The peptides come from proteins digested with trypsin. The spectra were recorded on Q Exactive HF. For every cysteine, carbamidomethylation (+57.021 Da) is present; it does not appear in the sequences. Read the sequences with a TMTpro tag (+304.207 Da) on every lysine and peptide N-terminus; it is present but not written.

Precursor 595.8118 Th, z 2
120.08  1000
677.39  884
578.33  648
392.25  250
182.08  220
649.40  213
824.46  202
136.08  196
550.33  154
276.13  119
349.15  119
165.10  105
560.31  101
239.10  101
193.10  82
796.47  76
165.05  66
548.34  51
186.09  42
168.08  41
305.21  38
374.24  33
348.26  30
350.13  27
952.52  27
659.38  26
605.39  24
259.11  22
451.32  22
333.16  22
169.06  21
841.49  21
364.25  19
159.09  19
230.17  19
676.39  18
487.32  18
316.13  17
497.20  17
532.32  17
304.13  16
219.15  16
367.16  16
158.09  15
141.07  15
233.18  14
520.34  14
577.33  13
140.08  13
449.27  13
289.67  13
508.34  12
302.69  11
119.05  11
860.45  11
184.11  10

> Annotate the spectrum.
m/z 120.08: imm F
m/z 677.39: b3
m/z 578.33: b2
m/z 392.25: b1
m/z 182.08: y1
m/z 649.40: a3
m/z 824.46: b4
m/z 136.08: imm Y
m/z 550.33: a2
m/z 276.13: internal FQ
m/z 349.15: y3-H2O
m/z 560.31: b2-H2O
m/z 239.10: y2
m/z 796.47: a4
m/z 186.09: internal QG
m/z 305.21: tag ion
m/z 350.13: y3-NH3
m/z 952.52: b5
m/z 659.38: b3-H2O
m/z 333.16: internal FQG
m/z 364.25: a1
m/z 159.09: imm W
m/z 497.20: y4-NH3
m/z 367.16: y3
m/z 158.09: internal QG-CO

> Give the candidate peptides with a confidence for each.
SWVFQGY - 99%

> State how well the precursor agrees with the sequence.
Theoretical m/z = 595.8119, thus error = -0.2 ppm.

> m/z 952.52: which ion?
m/z 952.52 is identified as b5, representing the first 5 residues (SWVFQ), charge 1+.